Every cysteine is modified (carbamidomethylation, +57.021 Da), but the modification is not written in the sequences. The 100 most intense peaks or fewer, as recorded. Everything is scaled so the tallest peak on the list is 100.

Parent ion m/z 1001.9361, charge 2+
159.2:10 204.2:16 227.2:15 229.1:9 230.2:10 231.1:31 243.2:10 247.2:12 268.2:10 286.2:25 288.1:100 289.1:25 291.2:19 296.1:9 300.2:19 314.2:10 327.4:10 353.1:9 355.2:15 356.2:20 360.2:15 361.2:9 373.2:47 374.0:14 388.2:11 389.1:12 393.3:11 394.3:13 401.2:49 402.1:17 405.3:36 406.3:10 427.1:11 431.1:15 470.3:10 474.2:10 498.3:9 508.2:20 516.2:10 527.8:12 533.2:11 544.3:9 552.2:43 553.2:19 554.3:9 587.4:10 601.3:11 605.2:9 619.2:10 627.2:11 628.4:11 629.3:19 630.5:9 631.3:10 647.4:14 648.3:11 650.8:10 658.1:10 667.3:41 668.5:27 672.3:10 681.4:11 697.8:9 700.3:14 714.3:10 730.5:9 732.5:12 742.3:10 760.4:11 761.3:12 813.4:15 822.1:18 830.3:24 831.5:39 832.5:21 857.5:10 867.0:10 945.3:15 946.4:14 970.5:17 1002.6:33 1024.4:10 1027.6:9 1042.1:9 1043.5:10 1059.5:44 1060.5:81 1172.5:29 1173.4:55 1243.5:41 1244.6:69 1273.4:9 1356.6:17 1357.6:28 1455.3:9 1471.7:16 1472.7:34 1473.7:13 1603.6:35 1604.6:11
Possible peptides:
  DDGLMDLAINDYDFNSGK, 99%
Formula: C85H127N21O33S | Matched intensity: 43% | Protein match: C-myc promoter-binding protein (DENND4A, Q7Z401) | Location: 536-553 | Measured neutral mass: 2001.858 Da
Interpreted peaks:
y2: 204.2
y3: 291.2
y4: 405.3
y5: 552.2
y6: 667.3
y7: 830.3
y8: 945.3
y9: 1059.5
y10: 1172.5
y11: 1243.5
y12: 1356.6
y13: 1471.7
b2: 231.1
b3: 288.1
b4: 401.2
b7: 760.4
b8: 831.5
b11: 1173.4
y4-NH3: 388.2
b6-H2O: 629.3
b7-H2O: 742.3
a4: 373.2
a6: 619.2
b8-H2O or y7-NH3: 813.4
b4 iso1: 402.1
y4 iso1: 406.3
y5 iso1: 553.2
b6-H2O iso1: 630.5
b8 iso1: 832.5

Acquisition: The study covers Homo sapiens and Human coronavirus OC43. Recorded for this sample: strain: HEK293; material: cells. Digestion protease: trypsin. Acquired on Orbitrap Fusion Lumos with HCD. Expect fragment mass errors of up to 0.5 m/z.